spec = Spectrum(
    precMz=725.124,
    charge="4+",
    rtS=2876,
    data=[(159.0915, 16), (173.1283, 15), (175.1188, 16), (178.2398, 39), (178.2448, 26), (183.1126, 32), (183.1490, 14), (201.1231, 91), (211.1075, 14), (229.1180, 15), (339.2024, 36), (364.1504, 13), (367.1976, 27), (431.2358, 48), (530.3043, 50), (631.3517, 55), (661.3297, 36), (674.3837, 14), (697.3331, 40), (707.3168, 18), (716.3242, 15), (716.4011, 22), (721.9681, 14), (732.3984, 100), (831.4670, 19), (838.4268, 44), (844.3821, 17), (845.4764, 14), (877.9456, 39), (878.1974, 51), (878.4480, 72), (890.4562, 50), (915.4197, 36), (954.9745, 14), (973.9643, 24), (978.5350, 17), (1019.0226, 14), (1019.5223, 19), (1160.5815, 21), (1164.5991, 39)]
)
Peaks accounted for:
m/z 175.1188: y1
m/z 431.2358: y3
m/z 530.3043: y4
m/z 631.3517: y5
m/z 732.3984: y6
m/z 831.4670: y7
m/z 978.5350: y8
m/z 1164.5991: y10
m/z 954.9745: y16²⁺
m/z 1019.0226: y17²⁺
m/z 838.4268: y21³⁺
m/z 890.4562: y23³⁺
m/z 229.1180: b2
m/z 211.1075: b2-H2O
m/z 367.1976: b4-H2O
m/z 201.1231: a2
m/z 364.1504: YEA internal
m/z 159.0915: imm W
m/z 1019.5223: y17²⁺ 13C
Call: EVGVYEALKDDSWLKGEFVTTVQQR
Estimated confidence: 99%
Mods: none
Share of listed intensity explained: 53%
Cleavages seen: 12 of 24
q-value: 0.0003
Species: Homo sapiens
Order not shown by the fragments: E1-V2, G3-V4, Y5-L8, D10-K15, G16-E17
Probably mixed in: DEKVFLLGEEVAQYDGAYK (3+), giving y6 716.3242, y7 844.3821, b7 845.4764, y8 915.4197, b10 1160.5815

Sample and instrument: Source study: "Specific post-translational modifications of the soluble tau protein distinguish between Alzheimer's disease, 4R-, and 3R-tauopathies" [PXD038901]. organism=Homo sapiens. Sample details: material: post mortem brain cortex. The proteins were cleaved with trypsin. The instrument in this experiment was Orbitrap Fusion Lumos; ions were fragmented by HCD.